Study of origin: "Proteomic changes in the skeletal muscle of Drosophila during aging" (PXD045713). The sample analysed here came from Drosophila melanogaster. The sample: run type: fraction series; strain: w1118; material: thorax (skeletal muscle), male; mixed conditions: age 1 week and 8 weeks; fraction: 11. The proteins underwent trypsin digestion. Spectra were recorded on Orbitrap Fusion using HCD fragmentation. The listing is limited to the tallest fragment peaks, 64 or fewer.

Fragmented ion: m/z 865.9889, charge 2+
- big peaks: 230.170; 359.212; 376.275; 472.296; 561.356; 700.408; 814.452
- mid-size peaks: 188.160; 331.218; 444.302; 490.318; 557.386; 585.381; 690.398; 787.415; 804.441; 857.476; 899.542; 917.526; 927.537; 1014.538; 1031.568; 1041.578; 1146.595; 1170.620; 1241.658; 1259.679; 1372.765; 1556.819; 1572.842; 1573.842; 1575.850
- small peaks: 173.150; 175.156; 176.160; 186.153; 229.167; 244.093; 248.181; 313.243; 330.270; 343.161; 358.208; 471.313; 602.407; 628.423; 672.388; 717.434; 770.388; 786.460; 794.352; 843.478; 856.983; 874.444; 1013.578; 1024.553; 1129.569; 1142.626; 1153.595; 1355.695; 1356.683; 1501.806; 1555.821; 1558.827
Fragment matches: tag ion at 230.170 | internal-NE at 244.093 | a1 at 331.218 | internal-IDN at 343.161 | b1 at 359.212 | y1 at 376.275 | a2 at 444.302 | b2 at 472.296 | y2 at 490.318 | a3 at 557.386 | y3 at 561.356 | b3 at 585.381 | y4-H2O at 672.388 | y4 at 690.398 | b4 at 700.408 | a5 at 786.460 | y5-NH3 at 787.415 | y5 at 804.441 | b5 at 814.452 | parent-H2O(2+) at 856.983 | parent-NH3(2+) at 857.476 | a6 at 899.542 | y6 at 917.526 | b6 at 927.537 | a7 at 1013.578 | y7-NH3 at 1014.538 | b7-NH3 at 1024.553 | y7 at 1031.568 | b7 at 1041.578 | y8-NH3 at 1129.569 | a8 at 1142.626 | y8 at 1146.595 | b8-NH3 at 1153.595 | b8 at 1170.620 | b9 at 1241.658 | y9 at 1259.679 | b10 at 1355.695 | y10 at 1372.765
Proposed peptides:
1. [TMT6plex]-EIIDNLNEANK[TMT6plex]: confident, 99%
PTMs: a TMT 6/10/11-plex tag on the N-terminus and a TMT 6/10/11-plex tag on K11
Cleavages seen: 10 of 10
Source protein: Nuclear pore glycoprotein p62 (Nup62, Q7JXF5)
Protein positions: 329-339
Species: Drosophila melanogaster
Precursor neutral mass: 1729.963 Da
Order taken from the database: none